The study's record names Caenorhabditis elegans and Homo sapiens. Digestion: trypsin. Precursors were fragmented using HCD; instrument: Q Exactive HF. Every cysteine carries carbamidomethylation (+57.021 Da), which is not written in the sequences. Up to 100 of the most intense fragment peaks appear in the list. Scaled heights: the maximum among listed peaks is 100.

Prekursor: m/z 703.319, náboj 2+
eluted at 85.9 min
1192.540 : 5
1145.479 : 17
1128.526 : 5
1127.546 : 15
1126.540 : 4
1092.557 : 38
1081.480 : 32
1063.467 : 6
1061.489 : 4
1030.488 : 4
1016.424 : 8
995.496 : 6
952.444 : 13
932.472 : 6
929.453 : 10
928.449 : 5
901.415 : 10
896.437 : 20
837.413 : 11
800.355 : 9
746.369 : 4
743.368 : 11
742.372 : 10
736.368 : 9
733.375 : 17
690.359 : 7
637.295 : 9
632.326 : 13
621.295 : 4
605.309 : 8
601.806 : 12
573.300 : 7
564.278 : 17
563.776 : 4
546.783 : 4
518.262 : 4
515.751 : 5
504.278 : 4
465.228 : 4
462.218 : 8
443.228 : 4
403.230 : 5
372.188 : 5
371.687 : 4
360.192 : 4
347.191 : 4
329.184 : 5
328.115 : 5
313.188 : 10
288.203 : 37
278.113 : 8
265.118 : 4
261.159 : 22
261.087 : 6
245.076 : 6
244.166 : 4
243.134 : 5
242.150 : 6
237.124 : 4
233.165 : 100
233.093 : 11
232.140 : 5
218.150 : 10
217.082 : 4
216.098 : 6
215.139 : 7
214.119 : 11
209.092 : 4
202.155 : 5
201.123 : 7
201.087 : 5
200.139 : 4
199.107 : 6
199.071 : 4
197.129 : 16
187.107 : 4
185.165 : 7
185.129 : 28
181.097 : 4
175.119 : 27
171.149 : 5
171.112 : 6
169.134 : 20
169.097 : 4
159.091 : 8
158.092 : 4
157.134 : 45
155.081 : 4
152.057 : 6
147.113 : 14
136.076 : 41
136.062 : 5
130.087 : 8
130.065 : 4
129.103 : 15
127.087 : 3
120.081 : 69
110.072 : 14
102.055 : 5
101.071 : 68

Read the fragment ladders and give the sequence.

Precursor (2+) at m/z 703.319: neutral mass 1404.623 Da.

y series from the C-terminal end, starting value H2O + H+ (19.018):
y1 175.119: +156.101 = R
y2 288.203: +113.084 = L/I
y3 403.230: +115.027 = D
y5 637.295: +234.065 = perhaps M(+15.99) + S (order unknown)
y6 800.355: +163.060 = Y
y7 901.415: +101.060 = T
y8 1016.424: +115.009 = D
y9 1145.479: +129.055 = E
Subtract the last y ion from the whole peptide (MH+): 260.15 = perhaps F + L/I (order unknown)

Putting the steps together: <260.15>EDTY<234.065>DLR. This is not a full sequence. L is written for L/I.

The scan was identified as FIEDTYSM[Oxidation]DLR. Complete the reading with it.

The gap of 260.15 is FI, calculated 260.152.
The gap of 234.065 is SM[Oxidation], calculated 234.067.
Calculated mass 1404.623 Da; observed 1404.623 Da.

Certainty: firm
Fragment ions: 175.119 = y1 | 288.203 = y2 | 403.230 = y3 | 637.295 = y5 | 800.355 = y6 | 901.415 = y7 | 1016.424 = y8 | 1145.479 = y9 | 261.159 = b2 | 158.092 = y1-NH3 | 573.300 = y5-CH4SO | 837.413 = y7-CH4SO | 1081.480 = y9-CH4SO | 372.188 = b3-H2O | 233.165 = a2 | 102.055 = immonium E | 120.081 = immonium F | 136.076 = immonium Y
Likely also present: ALQPVYTGIDEAK (2+, m/z 702.87): 147.113 = y1 | 185.129 = b2 | 218.150 = y2 | 313.188 = b3 | 347.191 = y3 | 462.218 = y4 | 632.326 = y6 | 733.375 = y7 | 896.437 = y8 | 1092.557 = y10